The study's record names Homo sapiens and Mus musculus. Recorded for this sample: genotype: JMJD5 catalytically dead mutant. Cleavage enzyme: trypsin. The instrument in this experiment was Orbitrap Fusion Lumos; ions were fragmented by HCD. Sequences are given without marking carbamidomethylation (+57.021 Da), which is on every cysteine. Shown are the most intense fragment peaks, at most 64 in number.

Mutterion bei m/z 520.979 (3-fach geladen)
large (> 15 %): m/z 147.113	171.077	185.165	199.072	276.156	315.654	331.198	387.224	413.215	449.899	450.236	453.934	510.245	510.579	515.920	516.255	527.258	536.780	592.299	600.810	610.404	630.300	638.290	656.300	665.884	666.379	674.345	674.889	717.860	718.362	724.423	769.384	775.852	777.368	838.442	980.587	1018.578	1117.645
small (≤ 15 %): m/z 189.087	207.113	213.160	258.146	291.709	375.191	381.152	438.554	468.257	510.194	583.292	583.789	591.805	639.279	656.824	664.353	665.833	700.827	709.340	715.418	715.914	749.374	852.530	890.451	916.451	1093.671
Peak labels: 724.423 [y12(2+)], 674.889 [y11(2+)], 331.198 [y3], 185.165 [a2], 147.113 [y1], 666.379 [y11-17(2+)], 838.442 [y7], 980.587 [b8], 610.404 [b5], 665.884 [y11-18(2+)], 213.160 [b2], 468.257 [y4], 1093.671 [b9], 715.914 [y12-17(2+)], 852.530 [b7], 715.418 [y12-18(2+)]
ID: IVQRLIEQIHPSK (almost certain)
Modified residues: none
Chemical formula: C70H121N21O19
Bonds covered: 9 of 12
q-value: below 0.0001
Observed mass: 1559.915 Da
Residues whose order the peaks leave open: Q3-L5, P11-S12
Looks chimeric with: ESFQRFLENHEK [z=3] - 276.156 [y2], 413.215 [y3], 527.258 [y4], 656.300 [y5], 769.384 [y6], 916.451 [y7]